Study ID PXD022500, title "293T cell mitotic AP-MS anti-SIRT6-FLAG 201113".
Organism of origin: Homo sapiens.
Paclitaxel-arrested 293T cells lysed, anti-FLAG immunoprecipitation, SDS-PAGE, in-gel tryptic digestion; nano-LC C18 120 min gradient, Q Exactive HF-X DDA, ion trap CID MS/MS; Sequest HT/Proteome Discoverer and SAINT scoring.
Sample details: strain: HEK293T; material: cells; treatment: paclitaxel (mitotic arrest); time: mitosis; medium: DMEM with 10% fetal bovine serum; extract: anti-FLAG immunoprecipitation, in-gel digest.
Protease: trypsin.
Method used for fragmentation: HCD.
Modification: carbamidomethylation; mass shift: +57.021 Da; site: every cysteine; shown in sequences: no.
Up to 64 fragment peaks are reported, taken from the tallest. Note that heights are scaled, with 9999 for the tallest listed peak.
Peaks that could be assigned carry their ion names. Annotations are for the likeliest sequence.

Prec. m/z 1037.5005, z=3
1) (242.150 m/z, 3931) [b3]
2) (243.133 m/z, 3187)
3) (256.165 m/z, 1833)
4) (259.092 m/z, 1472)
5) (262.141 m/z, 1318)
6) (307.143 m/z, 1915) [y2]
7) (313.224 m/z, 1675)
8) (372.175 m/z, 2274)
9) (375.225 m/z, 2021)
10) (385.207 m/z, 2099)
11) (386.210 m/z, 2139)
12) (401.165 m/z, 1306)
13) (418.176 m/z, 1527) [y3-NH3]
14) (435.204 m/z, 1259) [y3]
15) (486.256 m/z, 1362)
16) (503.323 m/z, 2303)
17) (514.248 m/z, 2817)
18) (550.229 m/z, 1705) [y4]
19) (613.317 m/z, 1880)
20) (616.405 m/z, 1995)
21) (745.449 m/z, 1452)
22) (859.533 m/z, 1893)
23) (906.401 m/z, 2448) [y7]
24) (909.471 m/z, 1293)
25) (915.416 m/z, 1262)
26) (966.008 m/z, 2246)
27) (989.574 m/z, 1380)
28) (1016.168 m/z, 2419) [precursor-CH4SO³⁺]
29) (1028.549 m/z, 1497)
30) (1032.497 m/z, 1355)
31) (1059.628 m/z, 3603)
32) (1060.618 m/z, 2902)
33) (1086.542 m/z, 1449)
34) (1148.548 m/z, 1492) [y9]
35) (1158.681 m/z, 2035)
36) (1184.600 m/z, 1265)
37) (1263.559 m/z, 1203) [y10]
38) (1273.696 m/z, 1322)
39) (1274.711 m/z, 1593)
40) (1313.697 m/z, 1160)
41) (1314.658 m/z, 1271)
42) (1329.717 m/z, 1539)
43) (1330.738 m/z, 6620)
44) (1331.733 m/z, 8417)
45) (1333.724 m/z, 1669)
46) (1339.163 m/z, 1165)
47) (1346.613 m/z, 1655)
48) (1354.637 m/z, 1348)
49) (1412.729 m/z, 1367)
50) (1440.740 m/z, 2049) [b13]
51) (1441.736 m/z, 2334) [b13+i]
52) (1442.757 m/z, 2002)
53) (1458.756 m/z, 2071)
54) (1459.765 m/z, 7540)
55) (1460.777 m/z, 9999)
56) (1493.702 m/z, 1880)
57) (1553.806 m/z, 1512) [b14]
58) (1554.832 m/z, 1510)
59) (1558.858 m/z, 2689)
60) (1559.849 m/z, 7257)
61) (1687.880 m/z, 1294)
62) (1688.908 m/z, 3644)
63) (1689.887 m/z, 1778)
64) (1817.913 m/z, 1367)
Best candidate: IGAVEEELNRVTELFM[+15.9949]DNKNELDQCK
P(correct): 90%
Theoretical neutral mass: 3109.4696 Da
Precursor error: +3.2 ppm
Cleavages seen: 9 of 25
Protein match: Kinesin-like protein KIF11 (KIF11, P52732)
Residues: 426-451
Observed mass: 3109.480 Da
Order not shown by the fragments: I1-A3, V4-E13, F15-M16, N18-K19, N20-L22, C25-K26